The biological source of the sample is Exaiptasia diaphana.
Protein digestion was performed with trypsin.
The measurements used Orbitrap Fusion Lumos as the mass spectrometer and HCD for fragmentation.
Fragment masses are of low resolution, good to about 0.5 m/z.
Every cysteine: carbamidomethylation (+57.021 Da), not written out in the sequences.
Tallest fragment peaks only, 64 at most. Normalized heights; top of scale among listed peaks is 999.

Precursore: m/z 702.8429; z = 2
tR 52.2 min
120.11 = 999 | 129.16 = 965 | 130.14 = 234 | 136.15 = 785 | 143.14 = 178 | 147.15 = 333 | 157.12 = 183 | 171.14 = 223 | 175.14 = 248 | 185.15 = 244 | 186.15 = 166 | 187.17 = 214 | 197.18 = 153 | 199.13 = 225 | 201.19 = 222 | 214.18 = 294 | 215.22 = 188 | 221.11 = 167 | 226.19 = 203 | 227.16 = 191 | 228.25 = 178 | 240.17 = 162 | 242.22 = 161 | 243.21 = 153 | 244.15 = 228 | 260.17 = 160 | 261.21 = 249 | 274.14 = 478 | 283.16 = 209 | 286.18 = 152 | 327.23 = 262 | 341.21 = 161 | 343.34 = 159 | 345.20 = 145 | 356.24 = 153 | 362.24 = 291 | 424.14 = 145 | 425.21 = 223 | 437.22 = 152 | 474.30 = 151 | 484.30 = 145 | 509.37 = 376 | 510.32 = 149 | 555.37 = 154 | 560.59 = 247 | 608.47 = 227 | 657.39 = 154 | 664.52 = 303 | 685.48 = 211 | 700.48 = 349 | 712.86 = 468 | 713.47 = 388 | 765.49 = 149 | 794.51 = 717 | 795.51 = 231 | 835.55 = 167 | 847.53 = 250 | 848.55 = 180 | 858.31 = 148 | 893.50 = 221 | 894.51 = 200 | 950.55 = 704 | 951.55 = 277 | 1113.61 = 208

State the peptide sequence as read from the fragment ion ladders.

Precursor m/z 702.8429, charge 2+, neutral mass 1403.671 Da.

The y series goes from the C-terminus, and its starting value is water plus a proton (19.018):
y1 147.15: +128.13 = K/Q
y2 261.21: +114.06 = N
y3 362.24: +101.03 = T
y4 509.37: +147.13 = F
y5 608.47: +99.10 = V
y(n) 794.51: +186.04 = a gap, perhaps W, or A + D, or E + G, or S + V
y(n) 893.50: +98.99 = V
y(n) 950.55: +57.05 = G
y(n) 1113.61: +163.06 = Y
Whole peptide (MH+) minus the last y ion: 291.07 = a gap, perhaps C(+57.02) + M, or K/Q + Y

Sequence with mass gaps: (291.07 Da)YGV(186.04 Da)VFTN(K/Q).

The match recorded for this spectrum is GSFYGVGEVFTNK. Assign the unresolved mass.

GSF weighs 291.122, for the gap of 291.07.
GE weighs 186.064, for the gap of 186.04.
The peptide's calculated mass is 1403.672 Da.

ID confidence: very strong, 99%
Peaks accounted for: 147.15: y1, 261.21: y2, 362.24: y3, 509.37: y4, 608.47: y5, 794.51: y7, 893.50: y8, 950.55: y9, 1113.61: y10, 129.16: y1-18, 244.15: y2-17, 345.20: y3-17, 274.14: b3-18, 437.22: b4-18, 484.30: a5, 120.11: Imm-F, 136.15: Imm-Y, 510.32: y4+i, 795.51: y7+i, 951.55: y9+i